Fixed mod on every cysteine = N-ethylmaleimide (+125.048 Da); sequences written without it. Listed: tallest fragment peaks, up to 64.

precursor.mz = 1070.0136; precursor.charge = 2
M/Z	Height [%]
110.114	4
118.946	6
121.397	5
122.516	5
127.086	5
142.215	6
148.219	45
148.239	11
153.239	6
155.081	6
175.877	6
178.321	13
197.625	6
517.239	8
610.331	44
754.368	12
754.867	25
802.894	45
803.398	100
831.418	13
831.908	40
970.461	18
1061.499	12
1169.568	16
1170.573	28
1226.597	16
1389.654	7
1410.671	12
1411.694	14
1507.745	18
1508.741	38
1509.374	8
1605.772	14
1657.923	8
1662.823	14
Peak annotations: 610.331 y6+; 1169.568 y13+; 1226.597 y14+; 1410.671 y16+; 1507.745 y17+; 754.368 y17++; 802.894 y18++; 831.418 y19++; 970.461 b11+; 517.239 b6-H2O+; 1061.499 prec-NH3++
Sequence: SLGGYGPPPSGPGGYGGAPPSGPR
Confidence in the match: good, 90%
Close rivals: -
Formula: C95H139N27O30
Calculated mass: 2138.0181 Da
Mass error: -2.6 ppm
Bonds covered: 7 of 23
Measured neutral mass: 2138.013 Da

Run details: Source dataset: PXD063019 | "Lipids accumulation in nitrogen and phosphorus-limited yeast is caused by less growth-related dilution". The study covers Yarrowia lipolytica and Rhodotorula toruloides. Sample conditions: strain: IFO0880; material: cells; method: label-free data-dependent acquisition, Orbitrap Fusion Lumos. The protease here was trypsin. Fragmentation was done with HCD.